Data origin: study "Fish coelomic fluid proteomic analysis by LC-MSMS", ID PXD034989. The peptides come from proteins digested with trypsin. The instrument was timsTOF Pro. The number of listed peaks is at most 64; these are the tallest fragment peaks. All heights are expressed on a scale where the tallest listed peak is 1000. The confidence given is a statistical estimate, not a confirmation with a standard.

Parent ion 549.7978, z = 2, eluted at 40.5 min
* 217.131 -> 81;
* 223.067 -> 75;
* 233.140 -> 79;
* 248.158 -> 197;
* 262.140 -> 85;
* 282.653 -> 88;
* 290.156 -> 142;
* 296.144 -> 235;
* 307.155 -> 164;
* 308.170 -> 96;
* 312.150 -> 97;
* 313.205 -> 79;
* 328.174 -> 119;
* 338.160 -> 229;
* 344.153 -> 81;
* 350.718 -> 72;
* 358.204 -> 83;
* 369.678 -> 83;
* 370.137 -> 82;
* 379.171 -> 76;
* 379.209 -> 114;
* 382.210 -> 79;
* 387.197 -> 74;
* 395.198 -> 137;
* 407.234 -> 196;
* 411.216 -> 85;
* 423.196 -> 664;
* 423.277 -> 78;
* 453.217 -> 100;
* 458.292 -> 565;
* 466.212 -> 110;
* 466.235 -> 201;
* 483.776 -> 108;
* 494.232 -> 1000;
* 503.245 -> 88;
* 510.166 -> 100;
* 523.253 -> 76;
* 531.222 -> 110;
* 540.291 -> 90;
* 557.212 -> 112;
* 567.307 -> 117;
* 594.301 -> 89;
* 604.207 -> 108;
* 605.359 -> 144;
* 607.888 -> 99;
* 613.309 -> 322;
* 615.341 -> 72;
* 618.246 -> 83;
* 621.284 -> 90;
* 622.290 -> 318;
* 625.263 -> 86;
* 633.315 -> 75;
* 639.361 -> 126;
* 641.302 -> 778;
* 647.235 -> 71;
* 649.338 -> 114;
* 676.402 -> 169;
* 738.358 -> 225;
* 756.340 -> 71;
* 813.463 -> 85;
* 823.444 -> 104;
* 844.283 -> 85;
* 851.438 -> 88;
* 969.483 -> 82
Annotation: [(248.158, "y2"), (308.170, "internal-GLH"), (312.150, "b6-18^2"), (369.678, "b7^2"), (379.209, "internal-GLHA"), (407.234, "y7^2"), (423.196, "b4"), (458.292, "y4"), (466.235, "a5"), (483.776, "y9-17^2"), (494.232, "b5"), (605.359, "y5"), (613.309, "a6"), (641.302, "b6"), (676.402, "y6"), (738.358, "b7"), (813.463, "y7"), (823.444, "a8"), (851.438, "b8")]
Call: DGLHAFPITK - 99%
Modified residues: none | Mass error: -5.4 ppm | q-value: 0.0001 | Protein match: Hemopexin (hpxb, A0A8D0ARE1) | Measured neutral mass: 1097.581 Da | Order taken from the database: D1-L3, T9-K10